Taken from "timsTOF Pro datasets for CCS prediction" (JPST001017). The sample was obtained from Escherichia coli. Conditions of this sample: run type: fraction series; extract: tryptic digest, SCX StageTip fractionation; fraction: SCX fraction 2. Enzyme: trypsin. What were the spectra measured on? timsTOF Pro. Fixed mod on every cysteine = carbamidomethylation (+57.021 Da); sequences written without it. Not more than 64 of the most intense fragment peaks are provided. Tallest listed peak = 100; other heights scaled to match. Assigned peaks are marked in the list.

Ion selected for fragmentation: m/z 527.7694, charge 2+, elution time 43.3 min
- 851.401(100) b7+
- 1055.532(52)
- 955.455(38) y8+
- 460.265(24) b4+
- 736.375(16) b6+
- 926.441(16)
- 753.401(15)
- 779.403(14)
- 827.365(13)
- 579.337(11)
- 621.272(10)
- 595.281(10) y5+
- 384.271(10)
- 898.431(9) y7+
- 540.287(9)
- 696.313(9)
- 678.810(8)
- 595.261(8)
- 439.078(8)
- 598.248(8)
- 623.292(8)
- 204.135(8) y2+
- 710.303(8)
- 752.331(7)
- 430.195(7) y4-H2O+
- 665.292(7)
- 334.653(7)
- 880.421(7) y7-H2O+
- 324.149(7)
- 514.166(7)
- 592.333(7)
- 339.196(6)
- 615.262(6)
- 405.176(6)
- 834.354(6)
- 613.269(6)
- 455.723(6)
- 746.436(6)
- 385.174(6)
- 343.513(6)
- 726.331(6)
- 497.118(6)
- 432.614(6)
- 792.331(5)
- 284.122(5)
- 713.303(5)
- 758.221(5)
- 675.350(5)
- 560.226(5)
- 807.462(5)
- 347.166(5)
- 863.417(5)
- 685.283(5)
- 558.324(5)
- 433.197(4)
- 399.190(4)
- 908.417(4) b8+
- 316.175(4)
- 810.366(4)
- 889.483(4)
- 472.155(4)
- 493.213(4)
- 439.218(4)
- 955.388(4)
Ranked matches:
1. VGFRFEDGK: 99%
Formula: C48H71N13O14
Calculated monoisotopic mass: 1053.5243 Da
Precursor mass error: -0.1 ppm
From protein: Large ribosomal subunit protein uL24 (rplX, P60625)
Residues: 83-91
Order not fixed by the main ion series: F3-R4, F5-E6